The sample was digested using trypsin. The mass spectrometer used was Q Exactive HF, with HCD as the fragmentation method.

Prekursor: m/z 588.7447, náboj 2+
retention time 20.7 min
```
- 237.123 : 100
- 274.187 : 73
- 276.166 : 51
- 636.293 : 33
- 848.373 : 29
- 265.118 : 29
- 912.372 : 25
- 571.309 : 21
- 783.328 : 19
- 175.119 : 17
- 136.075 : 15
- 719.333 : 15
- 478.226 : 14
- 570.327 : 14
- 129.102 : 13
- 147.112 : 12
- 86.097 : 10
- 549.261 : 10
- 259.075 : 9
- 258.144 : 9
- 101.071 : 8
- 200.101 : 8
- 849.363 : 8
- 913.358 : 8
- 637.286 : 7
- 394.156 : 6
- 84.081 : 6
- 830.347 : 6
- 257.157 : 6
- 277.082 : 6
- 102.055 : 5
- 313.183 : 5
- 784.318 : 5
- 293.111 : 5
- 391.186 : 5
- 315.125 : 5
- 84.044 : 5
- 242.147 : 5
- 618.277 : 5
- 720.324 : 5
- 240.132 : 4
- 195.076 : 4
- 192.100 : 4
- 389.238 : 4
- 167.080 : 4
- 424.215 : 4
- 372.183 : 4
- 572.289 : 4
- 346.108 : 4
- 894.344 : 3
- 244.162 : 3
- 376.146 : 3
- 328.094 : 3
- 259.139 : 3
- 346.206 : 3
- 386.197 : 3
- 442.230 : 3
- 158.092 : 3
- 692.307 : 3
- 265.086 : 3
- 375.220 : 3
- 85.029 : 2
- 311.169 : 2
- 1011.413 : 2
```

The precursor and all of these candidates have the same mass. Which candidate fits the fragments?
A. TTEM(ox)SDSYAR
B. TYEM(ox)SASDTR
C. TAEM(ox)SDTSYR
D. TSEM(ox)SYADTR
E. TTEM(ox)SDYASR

It is B, TYEM(ox)SASDTR. The counts of b and y ions that match are 1 for A, 9 for B, 1 for C, 3 for D and 1 for E.

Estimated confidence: firm, 99%
What each peak is: [(84.044, "immonium E-H2O"), (102.055, "immonium E"), (136.075, "immonium Y"), (158.092, "y1-NH3"), (175.119, "y1"), (237.123, "a2"), (259.139, "y2-NH3"), (265.118, "b2"), (276.166, "y2"), (293.111, "int(YE)"), (376.146, "b3-H2O"), (394.156, "b3"), (478.226, "y4"), (549.261, "y5"), (618.277, "y6-H2O"), (636.293, "y6"), (719.333, "y7-CH4SO"), (783.328, "y7"), (848.373, "y8-CH4SO"), (912.372, "y8")]